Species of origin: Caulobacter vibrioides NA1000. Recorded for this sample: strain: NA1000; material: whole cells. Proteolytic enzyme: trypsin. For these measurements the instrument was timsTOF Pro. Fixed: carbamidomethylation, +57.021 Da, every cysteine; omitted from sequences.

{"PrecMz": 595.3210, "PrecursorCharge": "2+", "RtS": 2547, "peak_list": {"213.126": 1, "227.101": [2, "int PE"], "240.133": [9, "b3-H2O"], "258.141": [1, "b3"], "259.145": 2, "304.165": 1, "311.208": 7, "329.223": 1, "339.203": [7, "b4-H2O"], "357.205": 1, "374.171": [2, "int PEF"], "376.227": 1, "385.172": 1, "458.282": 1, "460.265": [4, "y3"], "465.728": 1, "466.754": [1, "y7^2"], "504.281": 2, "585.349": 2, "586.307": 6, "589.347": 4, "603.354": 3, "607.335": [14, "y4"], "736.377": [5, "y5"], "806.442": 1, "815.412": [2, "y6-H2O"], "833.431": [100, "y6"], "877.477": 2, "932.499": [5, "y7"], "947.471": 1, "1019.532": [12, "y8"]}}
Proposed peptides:
#1 GLSVPEFWVR (99%)
Modifications: none | Calculated mass: 1188.6291 Da | Intensity explained: 80% | Backbone bonds with an ion: 6 of 9 | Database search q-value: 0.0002 | Observed mass: 1188.627 Da | Order taken from the database: G1-L2, W8-R10